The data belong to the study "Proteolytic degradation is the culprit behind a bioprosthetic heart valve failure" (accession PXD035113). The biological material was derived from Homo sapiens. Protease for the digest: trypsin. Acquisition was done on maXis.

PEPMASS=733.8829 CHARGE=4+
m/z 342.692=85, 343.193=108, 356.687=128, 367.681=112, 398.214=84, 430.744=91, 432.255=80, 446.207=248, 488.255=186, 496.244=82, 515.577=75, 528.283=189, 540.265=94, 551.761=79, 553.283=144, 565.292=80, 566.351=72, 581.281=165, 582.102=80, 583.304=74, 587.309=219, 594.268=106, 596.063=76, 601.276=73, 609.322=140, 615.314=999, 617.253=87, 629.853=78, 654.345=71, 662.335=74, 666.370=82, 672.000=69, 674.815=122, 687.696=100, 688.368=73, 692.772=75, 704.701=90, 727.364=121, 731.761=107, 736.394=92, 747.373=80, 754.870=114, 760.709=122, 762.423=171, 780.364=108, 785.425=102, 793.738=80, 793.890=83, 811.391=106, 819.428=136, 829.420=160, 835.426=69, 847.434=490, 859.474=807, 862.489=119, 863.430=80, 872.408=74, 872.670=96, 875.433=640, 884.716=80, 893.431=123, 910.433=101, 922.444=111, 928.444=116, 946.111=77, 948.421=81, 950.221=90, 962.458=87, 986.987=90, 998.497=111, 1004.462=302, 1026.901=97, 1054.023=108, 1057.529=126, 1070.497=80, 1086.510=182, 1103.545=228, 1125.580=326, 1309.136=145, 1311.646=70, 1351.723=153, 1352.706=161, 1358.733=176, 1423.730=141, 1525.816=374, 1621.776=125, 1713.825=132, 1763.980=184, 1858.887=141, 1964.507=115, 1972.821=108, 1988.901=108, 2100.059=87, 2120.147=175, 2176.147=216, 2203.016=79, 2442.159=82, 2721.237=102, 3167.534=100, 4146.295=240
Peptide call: YYISKGAIVDQLGGDLNSTPLH(+57.02)WATR
Confidence: outside chance
Other possibilities: EEQFNSTFRVVSVLTVVHQDWLNGK (outside chance)
Fragment matches under the best match:
y9: 1125.580
y11: 1352.706
b12: 1351.723
b6++: 356.687
y5: 727.364
b19++: 998.497